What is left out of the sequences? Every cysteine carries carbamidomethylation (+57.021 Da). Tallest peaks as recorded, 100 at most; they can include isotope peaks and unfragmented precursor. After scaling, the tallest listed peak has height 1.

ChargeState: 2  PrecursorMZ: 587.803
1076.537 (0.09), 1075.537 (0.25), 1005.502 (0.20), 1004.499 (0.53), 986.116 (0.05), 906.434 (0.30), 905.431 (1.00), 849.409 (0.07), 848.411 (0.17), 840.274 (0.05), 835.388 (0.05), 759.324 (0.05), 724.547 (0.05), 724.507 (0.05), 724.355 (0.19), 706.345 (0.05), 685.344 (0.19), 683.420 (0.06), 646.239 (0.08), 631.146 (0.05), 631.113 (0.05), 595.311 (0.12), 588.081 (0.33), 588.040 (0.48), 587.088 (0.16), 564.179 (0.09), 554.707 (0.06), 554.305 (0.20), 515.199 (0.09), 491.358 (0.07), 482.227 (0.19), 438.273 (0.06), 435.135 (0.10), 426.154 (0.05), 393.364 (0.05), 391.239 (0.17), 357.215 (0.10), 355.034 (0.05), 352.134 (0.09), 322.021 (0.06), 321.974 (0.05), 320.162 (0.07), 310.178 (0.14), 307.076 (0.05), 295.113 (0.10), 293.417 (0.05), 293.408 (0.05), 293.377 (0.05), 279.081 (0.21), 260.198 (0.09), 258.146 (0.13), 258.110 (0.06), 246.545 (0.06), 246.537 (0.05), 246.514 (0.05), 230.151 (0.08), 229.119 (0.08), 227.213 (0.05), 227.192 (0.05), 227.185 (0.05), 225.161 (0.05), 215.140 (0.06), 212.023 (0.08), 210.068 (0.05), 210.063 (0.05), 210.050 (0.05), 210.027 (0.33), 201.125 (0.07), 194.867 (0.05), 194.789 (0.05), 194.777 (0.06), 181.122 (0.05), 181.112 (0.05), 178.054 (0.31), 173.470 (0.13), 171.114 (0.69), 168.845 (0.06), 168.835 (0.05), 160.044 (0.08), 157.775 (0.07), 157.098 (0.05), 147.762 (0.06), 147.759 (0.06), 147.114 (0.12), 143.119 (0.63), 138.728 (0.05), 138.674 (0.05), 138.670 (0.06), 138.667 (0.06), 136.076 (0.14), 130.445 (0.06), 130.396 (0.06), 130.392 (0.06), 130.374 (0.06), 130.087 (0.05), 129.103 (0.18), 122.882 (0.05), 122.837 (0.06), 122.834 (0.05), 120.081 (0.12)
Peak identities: 147.114 -> y1, 260.198 -> y2, 391.239 -> y3, 554.305 -> y4, 685.344 -> y5, 848.411 -> y6, 905.431 -> y7, 1004.499 -> y8, 1075.537 -> y9, 171.114 -> b2, 129.103 -> y1-H2O, 130.087 -> y1-NH3, 143.119 -> a2, 320.162 -> VGY internal, 352.134 -> GYM internal, 426.154 -> MYM internal, 515.199 -> GYMY internal, 136.076 -> imm. Y, 849.409 -> y6 13C, 906.434 -> y7 13C, 1005.502 -> y8 13C, 1076.537 -> y9 13C
ID: VAVGYMYMLK
Confidence in the match: 99%
Monoisotopic mass: 1173.5926 Da
From protein: DNA-directed RNA polymerase subunit beta (rpoB, Q1Q128)
Order not fixed by the main ion series: none

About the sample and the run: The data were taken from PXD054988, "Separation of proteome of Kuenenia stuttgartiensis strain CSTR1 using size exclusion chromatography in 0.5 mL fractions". The sample was prepared from Candidatus Kuenenia stuttgartensis. Sample details: run type: fraction series; strain: CSTR1; material: cell extract; extract: size exclusion fraction F4 (0.5 mL); fraction: F4. Peptides were generated by digestion with trypsin. MS/MS on Orbitrap Fusion, fragmentation by HCD.